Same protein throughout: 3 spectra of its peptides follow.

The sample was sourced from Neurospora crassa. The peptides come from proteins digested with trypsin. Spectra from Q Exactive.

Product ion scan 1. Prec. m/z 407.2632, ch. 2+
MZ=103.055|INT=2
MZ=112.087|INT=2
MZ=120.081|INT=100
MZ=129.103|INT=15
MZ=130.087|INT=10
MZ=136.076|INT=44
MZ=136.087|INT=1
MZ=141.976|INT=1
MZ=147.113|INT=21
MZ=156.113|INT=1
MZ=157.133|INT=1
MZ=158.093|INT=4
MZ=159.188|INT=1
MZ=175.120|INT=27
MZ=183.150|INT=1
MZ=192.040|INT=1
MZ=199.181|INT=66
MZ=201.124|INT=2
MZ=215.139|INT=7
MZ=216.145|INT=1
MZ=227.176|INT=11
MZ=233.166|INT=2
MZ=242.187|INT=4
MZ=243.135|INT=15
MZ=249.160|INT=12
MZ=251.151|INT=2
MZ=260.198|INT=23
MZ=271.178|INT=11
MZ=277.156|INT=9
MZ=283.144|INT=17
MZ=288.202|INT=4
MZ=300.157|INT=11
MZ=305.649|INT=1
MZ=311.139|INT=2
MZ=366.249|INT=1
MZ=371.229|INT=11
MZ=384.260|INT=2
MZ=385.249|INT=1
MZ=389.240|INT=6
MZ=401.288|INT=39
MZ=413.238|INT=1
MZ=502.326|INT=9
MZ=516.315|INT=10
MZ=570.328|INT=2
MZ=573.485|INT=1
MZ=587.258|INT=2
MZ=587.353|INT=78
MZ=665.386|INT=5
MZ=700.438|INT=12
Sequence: LIADILR
Confidence: high, 99%
Marked peaks:
mz,ion
112.09,immonium R-NH3
158.09,y1-NH3
175.12,y1
199.18,a2
227.18,b2
271.18,y2-NH3
288.20,y2
300.16,internal IAD
384.26,y3-NH3
401.29,y3
413.24,b4
516.32,y4
570.33,y5-NH3
587.35,y5
700.44,y6

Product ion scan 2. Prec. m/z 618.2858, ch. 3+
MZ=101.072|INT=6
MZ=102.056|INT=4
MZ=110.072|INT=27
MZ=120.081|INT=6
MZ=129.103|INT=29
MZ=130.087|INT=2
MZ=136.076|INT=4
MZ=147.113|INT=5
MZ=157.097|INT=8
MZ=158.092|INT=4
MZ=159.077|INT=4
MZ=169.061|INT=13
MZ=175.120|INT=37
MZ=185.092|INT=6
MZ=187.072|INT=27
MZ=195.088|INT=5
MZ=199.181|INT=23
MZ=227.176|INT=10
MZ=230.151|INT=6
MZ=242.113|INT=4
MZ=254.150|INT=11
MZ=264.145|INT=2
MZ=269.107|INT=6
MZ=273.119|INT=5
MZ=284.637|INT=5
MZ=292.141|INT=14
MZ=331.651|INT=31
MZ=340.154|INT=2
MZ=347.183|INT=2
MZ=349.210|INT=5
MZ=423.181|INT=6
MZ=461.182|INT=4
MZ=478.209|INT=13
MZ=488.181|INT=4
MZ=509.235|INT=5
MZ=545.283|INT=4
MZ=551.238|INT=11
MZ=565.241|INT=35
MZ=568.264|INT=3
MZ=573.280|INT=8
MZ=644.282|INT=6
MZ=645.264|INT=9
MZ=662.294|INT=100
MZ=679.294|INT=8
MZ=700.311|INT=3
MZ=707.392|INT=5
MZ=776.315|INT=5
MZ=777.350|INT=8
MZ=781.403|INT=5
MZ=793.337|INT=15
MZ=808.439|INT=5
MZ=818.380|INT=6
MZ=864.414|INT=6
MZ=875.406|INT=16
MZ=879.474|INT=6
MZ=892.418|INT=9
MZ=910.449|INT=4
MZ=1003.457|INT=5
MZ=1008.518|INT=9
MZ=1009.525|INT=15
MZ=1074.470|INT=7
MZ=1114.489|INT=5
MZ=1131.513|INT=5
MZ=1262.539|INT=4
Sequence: EGIPGHMQQGGVPSGMDR
Confidence: high, 99%
Marked peaks:
mz,ion
101.07,immonium Q
102.06,a1
110.07,immonium H
129.10,internal GV-CO
157.10,internal GV
158.09,y1-NH3
159.08,a2
169.06,b2-H2O
175.12,y1
185.09,internal PS
187.07,b2
195.09,internal GH
242.11,internal PSG
254.15,internal GVP
269.11,internal HM
273.12,y2-NH3
292.14,internal PGH
331.65,y6²⁺
423.18,internal PGHM
461.18,y4-NH3
478.21,y4
488.18,internal PSGMD
509.24,b10-H2O²⁺
551.24,internal PGHMQ
565.24,y5
573.28,b6-H2O
644.28,y6-H2O
645.26,y6-NH3
662.29,y6
700.31,y13²⁺
777.35,y15²⁺
818.38,y8
875.41,y9
1003.46,y10
1074.47,b11-H2O
1114.49,y11-NH3
1131.51,y11
1262.54,y12

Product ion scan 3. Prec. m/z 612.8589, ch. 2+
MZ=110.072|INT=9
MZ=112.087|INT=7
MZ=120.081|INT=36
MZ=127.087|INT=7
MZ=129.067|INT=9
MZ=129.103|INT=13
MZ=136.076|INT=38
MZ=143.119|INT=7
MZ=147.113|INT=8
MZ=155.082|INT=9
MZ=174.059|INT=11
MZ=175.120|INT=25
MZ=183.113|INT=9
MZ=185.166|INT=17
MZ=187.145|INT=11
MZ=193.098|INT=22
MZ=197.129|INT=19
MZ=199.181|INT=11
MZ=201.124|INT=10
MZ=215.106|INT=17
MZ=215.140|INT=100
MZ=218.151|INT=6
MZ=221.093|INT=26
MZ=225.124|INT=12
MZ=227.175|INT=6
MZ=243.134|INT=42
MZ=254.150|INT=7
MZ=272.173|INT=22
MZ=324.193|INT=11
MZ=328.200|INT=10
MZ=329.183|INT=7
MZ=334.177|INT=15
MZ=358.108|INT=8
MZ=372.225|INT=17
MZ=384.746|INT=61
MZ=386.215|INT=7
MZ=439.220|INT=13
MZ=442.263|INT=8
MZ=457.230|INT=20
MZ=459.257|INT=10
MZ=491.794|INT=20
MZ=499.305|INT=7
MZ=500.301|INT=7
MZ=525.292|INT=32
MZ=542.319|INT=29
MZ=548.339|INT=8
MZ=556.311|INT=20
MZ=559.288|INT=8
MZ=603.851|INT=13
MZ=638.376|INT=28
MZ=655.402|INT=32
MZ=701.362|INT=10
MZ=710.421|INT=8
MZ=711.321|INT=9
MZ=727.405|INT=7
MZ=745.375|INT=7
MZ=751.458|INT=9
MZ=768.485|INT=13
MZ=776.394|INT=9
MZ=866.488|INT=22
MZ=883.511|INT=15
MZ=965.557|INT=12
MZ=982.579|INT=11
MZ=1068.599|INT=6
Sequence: EIVDILGGRPR
Confidence: high, 99%
Marked peaks:
mz,ion
112.09,immonium R-NH3
175.12,y1
199.18,internal IL-CO
215.14,a2
225.12,b2-H2O
227.18,internal IL
243.13,b2
272.17,y2
324.19,b3-H2O
328.20,y6²⁺
384.75,y7²⁺
439.22,b4-H2O
442.26,y8²⁺
457.23,b4
491.79,y9²⁺
525.29,y5-NH3
542.32,y5
548.34,y10²⁺
603.85,precursor-H2O²⁺
638.38,y6-NH3
655.40,y6
751.46,y7-NH3
768.49,y7
866.49,y8-NH3
883.51,y8
965.56,y9-NH3
982.58,y9

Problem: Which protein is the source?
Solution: ATP-dependent 6-phosphofructokinase (emp-3, Q7SI23).

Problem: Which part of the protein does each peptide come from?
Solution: LIADILR (704-710), EGIPGHMQQGGVPSGMDR (721-738), EIVDILGGRPR (810-820).

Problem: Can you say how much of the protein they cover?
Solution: Sequence coverage is 4% (36 of 845 residues).